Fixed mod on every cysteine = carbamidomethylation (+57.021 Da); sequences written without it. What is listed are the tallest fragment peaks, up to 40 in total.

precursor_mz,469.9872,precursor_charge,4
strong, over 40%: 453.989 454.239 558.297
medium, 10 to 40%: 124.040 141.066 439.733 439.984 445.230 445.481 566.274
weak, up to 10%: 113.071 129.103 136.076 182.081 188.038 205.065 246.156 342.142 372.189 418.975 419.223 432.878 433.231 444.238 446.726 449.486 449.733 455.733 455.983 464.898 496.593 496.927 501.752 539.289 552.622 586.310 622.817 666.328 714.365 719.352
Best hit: GM[+15.9949]GKRSIEDRVQEEAR
Posterior probability: 0.99
Not ruled out: none
Chemical formula: C74H129N27O28S; Precursor error: -1.3 ppm; Backbone bonds with an ion: 10 of 15; Precursor neutral mass: 1875.920 Da
Peak annotations:
246.156,y2
444.238,y7^2
501.752,y8^2
566.274,y9^2
622.817,y10^2
666.328,y11^2
496.593,y12^3
539.289,y13^3
558.297,y14^3
418.975,y14^4
455.733,y15^4
205.065,b2
141.066,b2-CH4SO
453.989,prec-CH4SO^4
419.223,y14^4 iso1
454.239,prec-CH4SO^4 iso1
455.983,y15^4 iso1
496.927,y12^3 iso1

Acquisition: The origin of the sample is Homo sapiens. The study builds a mass spectrometry based draft of the human proteome from many human tissues, body fluids and cell lines, with the aim of detecting as many proteins as possible, including 'missing proteins'. These runs appear to be the adopted collection in which each sample was split into about 24 fractions, each measured separately. How were the ions fragmented? By HCD.